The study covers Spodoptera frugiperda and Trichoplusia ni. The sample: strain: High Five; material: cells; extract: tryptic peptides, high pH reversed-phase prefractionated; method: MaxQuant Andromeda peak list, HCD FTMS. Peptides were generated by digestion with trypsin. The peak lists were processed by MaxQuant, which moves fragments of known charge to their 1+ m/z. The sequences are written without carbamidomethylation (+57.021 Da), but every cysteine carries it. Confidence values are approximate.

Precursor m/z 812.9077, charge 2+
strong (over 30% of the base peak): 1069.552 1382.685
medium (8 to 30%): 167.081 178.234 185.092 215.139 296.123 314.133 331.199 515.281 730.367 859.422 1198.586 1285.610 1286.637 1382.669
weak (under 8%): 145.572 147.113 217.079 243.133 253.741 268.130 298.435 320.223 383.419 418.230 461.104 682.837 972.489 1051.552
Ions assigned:
| m/z | ion |
|---|---|
| 147.113 | y1 |
| 331.199 | y3 |
| 418.230 | y4 |
| 515.281 | y5 |
| 730.367 | y7 |
| 859.422 | y8 |
| 972.489 | y9 |
| 1069.552 | y10 |
| 1198.586 | y11 |
| 1285.610 | y12 |
| 1382.685 | y13 |
| 243.133 | b2 |
| 1051.552 | y10-H2O |
| 682.837 | y13-H2O++ |
| 215.139 | a2 |
| 167.081 | internal PS-H2O |
| 185.092 | internal PS |
| 217.079 | internal SE |
| 296.123 | internal EPS-H2O |
| 314.133 | internal EPS |
Best match: IEPSEPLESQPSPSK
ID confidence: confident, 99%
Runners-up: -
Elemental formula: C70H113N17O27 | Mass error: +1.0 ppm | Protein: Endonuclease III homolog (LOC113494734, A0A7E5VLB3) | Species: Trichoplusia ni